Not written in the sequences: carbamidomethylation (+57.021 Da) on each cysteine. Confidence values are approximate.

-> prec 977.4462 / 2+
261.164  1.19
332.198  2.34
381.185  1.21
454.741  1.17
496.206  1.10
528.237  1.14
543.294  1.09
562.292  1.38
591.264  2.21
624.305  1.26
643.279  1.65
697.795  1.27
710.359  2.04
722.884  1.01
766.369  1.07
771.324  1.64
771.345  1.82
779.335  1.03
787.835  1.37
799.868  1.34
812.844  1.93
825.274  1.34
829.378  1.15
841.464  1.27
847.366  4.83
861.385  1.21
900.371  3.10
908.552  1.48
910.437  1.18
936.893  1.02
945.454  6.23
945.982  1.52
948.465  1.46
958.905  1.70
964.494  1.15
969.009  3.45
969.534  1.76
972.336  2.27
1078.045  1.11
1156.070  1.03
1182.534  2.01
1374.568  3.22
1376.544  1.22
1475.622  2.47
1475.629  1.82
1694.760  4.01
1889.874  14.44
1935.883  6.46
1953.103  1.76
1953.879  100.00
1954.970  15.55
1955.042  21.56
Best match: FLAFTEGCKEQFDM(+15.99)SK, probability 90%
PTMs: oxidation on M14; Elemental formula: C86H128N20O28S2; Calculated mass: 1952.8648 Da; Precursor mass error: +6.7 ppm; Matched intensity: 52%; Observed mass: 1952.878 Da; Order not fixed by the main ion series: F1-L2, E6-G7, C8-K9, M14-K16
Assigned peaks: 261.164: b2 | 332.198: b3 | 381.185: y3 | 496.206: y4 | 562.292: b5-H2O | 643.279: y5 | 766.369: b7 | 771.324: y6 | 847.366: y14++ | 900.371: y7 | 1374.568: y11 | 1475.622: y12 | 1953.879: precursor

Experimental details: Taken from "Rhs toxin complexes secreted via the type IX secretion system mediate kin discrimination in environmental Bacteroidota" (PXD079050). The sample was sourced from Chryseobacterium nematophagum. Sample conditions: material: culture supernatant (secreted proteins); time: overnight culture; extract: TCA precipitation. The sample was digested using trypsin. The spectra were recorded on timsTOF HT.